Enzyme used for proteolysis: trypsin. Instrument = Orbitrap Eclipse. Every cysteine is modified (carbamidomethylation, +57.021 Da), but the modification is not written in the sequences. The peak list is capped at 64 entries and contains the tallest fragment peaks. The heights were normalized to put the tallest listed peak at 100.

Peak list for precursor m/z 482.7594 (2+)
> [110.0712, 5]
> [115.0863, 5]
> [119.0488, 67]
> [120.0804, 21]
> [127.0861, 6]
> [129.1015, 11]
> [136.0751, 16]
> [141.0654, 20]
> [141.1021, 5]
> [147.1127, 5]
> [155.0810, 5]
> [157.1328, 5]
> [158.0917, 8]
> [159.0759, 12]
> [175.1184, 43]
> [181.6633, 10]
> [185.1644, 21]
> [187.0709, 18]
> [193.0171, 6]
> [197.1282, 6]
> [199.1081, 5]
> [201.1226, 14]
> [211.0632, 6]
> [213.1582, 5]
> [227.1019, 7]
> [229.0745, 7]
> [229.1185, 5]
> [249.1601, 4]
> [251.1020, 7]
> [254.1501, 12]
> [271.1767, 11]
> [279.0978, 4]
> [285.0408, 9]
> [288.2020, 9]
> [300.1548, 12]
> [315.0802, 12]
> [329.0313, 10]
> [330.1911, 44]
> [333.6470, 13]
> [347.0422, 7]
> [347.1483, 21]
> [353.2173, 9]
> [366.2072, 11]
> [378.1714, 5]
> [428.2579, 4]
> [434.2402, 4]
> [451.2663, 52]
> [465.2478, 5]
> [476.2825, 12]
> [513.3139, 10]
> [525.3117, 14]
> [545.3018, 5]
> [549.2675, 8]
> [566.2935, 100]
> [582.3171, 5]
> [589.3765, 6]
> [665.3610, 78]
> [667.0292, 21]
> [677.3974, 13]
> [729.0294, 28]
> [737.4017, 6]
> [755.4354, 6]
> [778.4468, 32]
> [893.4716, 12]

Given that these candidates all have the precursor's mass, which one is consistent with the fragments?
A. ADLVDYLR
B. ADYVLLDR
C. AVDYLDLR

ADLVDYLR (A). Matched ions (b and y): 9 for A, 4 for B and 3 for C.

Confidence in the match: 99%
Ion assignments: 175.12 (y(1)) | 288.20 (y(2)) | 451.27 (y(3)) | 566.29 (y(4)) | 665.36 (y(5)) | 778.45 (y(6)) | 893.47 (y(7)) | 187.07 (b(2)) | 300.15 (b(3)) | 158.09 (y(1)-NH3) | 271.18 (y(2)-NH3) | 434.24 (y(3)-NH3) | 549.27 (y(4)-NH3) | 159.08 (a(2)) | 185.16 (int. LV-CO) | 201.12 (int. DL-CO) | 213.16 (int. LV) | 229.12 (int. DL) | 251.10 (int. DY-CO) | 279.10 (int. DY) | 136.08 (Y immonium)